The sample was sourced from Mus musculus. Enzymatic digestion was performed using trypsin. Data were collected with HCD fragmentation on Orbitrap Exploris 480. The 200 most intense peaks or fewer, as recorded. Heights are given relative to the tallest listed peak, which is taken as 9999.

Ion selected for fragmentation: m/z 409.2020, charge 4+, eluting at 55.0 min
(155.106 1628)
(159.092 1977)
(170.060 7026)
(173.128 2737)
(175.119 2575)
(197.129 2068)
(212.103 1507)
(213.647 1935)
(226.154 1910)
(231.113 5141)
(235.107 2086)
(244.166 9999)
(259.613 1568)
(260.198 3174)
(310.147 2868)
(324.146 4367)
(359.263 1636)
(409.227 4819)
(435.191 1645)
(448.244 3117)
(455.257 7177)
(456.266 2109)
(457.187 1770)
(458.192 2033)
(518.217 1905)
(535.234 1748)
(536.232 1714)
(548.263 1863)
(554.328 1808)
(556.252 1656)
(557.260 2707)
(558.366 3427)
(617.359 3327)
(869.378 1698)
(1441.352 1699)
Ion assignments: y_2 at 244.166 | y_4 at 455.257 | y_5 at 554.328 | y_8++ at 448.244 | b_2 at 324.146 | y_2-H2O at 226.154 | b_4-H2O at 535.234 | internal TADF at 435.191 | W immonium at 159.092
What it could be:
  WHQTADFGHVPNPK, probability 90%
Modified residues: none
Molecular formula: C75H104N22O20
Calculated mass: 1632.7797 Da
Bonds covered: 5 of 13
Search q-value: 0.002
Organism: Mus musculus
Residues whose order the peaks leave open: W1-H2, Q3-D6, F7-H9, P11-N12, P13-K14